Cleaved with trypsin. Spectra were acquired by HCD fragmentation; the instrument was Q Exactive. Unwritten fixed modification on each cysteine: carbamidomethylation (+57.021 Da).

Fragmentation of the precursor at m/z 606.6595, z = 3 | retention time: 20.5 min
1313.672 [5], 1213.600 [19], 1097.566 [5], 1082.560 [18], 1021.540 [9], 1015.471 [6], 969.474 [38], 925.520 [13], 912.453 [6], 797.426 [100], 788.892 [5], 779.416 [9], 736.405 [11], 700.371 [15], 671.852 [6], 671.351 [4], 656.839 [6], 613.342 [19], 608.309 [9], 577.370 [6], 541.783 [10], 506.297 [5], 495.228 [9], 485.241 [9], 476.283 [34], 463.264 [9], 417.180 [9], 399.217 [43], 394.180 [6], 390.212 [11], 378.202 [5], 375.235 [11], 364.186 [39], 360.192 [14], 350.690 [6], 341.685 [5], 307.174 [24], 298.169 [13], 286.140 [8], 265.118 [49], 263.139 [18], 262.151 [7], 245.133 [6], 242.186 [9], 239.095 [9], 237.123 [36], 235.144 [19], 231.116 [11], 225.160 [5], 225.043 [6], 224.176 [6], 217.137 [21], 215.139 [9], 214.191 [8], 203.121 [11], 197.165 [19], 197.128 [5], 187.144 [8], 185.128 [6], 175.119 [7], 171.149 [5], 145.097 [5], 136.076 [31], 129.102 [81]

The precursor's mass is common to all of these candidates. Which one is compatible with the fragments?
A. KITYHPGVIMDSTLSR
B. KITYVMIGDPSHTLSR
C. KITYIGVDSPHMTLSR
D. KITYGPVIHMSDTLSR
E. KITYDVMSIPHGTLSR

KITYVMIGDPSHTLSR, labeled B. Tally of matched b and y ions: 12 for A, 23 for B, 9 for C, 9 for D and 9 for E.

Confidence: very strong
Matched peaks: 797.426 (y7), 265.118 (int TY), 399.217 (y7 2+), 364.186 (int TYV), 969.474 (y9), 237.123 (int TY-CO), 476.283 (y4), 136.076 (Imm-Y), 307.174 (y5 2+), 217.137 (int MI-CO), 613.342 (y5), 1213.600 (y11), 235.144 (int YV-CO), 263.139 (int YV), 1082.560 (y10), 700.371 (y6), 360.192 (b6-NH3 2+), 298.169 (y5-H2O 2+), 231.116 (int VM), 375.235 (y3), 736.405 (b6), 203.121 (int VM-CO), 390.212 (y7-H2O 2+), 541.783 (y10 2+), 215.139 (int IT), 485.241 (y9 2+), 242.186 (b2), 417.180 (int MIGD), 495.228 (int TYVM), 1021.540 (b9), 779.416 (y7-H2O), 214.191 (a2), 286.140 (int IGD), 187.144 (int IT-CO), 175.119 (y1), 262.151 (y2), 245.133 (int MI), 656.839 (y12 2+), 394.180 (int YVM), 224.176 (b2-H2O), 671.852 (b12 2+), 350.690 (y6 2+), 912.453 (y8), 341.685 (y6-H2O 2+), 788.892 (y14 2+), 197.128 (int IT-H2O), 506.297 (b4), 225.160 (b2-NH3), 378.202 (int ITY)